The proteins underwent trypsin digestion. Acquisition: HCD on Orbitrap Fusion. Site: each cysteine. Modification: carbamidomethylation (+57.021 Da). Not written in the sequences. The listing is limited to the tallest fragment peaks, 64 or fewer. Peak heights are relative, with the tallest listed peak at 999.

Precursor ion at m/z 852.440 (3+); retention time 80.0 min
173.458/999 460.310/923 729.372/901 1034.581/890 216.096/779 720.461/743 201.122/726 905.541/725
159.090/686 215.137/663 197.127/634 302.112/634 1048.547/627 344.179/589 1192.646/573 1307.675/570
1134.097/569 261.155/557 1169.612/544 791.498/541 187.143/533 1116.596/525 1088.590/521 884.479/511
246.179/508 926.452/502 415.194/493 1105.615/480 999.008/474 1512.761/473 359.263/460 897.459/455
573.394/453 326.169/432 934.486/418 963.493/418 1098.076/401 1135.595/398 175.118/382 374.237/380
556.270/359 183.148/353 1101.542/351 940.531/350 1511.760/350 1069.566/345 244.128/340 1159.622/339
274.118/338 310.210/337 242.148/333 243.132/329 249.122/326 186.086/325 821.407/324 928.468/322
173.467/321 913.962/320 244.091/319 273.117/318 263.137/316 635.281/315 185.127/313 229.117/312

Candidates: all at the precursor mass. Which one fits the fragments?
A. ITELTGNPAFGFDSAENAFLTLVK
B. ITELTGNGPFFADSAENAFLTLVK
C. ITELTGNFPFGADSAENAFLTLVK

A

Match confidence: near certain, 99%
Labelled peaks: 186.086 = int. NA, 187.143 = a2, 197.127 = b2-H2O, 215.137 = b2, 216.096 = int. EN-CO, 243.132 = int. EL, 244.091 = int. EN, 246.179 = y2, 273.117 = int. TGN, 326.169 = b3-H2O, 344.179 = b3, 359.263 = y3, 460.310 = y4, 573.394 = y5, 635.281 = int. PAFGFD, 720.461 = y6, 729.372 = b7, 791.498 = y7, 821.407 = y15-NH3++, 897.459 = b9, 905.541 = y8, 913.962 = y17++, 1034.581 = y9, 1088.590 = y10-NH3, 1101.542 = b11, 1105.615 = y10, 1192.646 = y11, 1307.675 = y12, 1511.760 = y14, 1512.761 = y14 M+1